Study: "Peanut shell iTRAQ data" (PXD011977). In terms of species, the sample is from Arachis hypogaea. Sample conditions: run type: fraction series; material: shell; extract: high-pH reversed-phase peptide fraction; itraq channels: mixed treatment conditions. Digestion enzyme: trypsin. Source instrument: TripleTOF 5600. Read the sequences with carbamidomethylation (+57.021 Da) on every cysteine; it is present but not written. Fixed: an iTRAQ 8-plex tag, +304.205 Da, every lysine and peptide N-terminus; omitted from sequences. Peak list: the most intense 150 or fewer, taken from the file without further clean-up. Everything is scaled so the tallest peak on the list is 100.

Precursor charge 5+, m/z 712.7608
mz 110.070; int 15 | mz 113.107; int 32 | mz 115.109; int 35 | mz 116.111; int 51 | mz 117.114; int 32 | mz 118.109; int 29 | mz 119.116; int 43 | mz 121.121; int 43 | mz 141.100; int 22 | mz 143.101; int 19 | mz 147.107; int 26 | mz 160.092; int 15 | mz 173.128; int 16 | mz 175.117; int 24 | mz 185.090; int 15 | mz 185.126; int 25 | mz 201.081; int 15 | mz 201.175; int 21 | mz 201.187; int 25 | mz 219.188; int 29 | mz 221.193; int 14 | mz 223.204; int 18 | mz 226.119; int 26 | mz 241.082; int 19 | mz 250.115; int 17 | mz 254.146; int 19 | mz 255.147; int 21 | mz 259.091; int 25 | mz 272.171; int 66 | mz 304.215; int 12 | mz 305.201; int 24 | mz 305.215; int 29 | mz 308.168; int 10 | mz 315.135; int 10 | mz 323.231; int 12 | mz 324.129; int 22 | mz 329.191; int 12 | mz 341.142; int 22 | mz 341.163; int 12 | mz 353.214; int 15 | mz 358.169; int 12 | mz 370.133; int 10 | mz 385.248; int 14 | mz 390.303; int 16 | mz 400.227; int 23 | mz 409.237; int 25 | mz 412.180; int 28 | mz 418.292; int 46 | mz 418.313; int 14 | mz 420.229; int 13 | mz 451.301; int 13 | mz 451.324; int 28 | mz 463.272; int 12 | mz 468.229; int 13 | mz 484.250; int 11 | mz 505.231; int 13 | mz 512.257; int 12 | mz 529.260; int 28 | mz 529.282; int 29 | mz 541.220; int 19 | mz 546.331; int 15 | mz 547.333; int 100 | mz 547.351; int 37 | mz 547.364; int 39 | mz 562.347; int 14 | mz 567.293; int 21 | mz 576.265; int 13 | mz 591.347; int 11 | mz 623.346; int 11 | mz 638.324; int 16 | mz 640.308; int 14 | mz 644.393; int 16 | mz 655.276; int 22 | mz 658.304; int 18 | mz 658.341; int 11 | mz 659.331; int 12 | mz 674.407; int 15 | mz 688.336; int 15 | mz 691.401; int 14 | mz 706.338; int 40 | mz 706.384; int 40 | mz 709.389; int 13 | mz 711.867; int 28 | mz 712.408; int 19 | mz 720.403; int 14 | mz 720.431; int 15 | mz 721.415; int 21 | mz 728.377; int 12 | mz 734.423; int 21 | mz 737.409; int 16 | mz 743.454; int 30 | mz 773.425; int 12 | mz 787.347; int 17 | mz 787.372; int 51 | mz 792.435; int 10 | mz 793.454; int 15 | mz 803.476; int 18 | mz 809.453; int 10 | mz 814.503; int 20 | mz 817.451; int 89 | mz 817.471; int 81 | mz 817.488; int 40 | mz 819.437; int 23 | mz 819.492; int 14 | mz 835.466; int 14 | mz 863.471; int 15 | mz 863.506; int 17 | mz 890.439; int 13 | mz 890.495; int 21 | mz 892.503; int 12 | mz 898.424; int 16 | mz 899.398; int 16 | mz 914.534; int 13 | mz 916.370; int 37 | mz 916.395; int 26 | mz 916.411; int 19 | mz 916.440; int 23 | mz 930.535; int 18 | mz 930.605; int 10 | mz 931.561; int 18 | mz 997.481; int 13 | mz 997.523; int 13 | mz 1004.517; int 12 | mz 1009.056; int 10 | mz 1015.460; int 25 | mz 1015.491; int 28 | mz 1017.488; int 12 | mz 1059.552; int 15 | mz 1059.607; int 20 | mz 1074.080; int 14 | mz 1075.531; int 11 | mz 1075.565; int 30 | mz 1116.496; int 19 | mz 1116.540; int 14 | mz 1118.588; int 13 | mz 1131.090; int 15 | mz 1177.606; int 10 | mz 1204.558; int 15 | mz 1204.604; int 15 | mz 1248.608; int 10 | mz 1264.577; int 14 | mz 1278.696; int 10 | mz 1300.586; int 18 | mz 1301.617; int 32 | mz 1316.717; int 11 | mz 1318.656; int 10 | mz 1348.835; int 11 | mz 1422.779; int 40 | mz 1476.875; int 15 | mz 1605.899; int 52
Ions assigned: y1 +R = 175.12; y2 +P = 272.17; y3 +Q = 400.23; y4 +E = 529.28; y5 +E = 658.30; y6 +E = 787.35; y7 +E = 916.40; y8 +V = 1015.46; y9 +T = 1116.50; y11 +PS = 1300.59; b1 +L = 418.29; b2 +E = 547.33; b3 +P = 644.39; b4 +V = 743.45; b5 +A = 814.50; b7++ +TK = 674.41; b8 +E = 1476.88; b9 +E = 1605.90; b9++ = 803.48; b13++ = 1009.06; y2-NH3 = 255.15; y5-H2O = 640.31; a1 = 390.30; int PQD = 341.14; int PQDA = 412.18; int PQDAE = 541.22; int TKEE = 792.44; tag reporter = 113.11; tag reporter = 115.11; tag reporter = 116.11; tag reporter = 117.11; tag reporter = 118.11; tag reporter = 119.12; tag reporter = 121.12
Best candidate: LEPVATKEEPQDAENPSTVEEEEQPR (confidence 99%)
Mods: only the fixed ones; Theoretical neutral mass: 3558.7787 Da; Error: -3.1 ppm; Bond coverage: 19 of 25; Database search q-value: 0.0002; Stretches of unproven order: T6-K7, P10-A13, E14-N15, P16-S17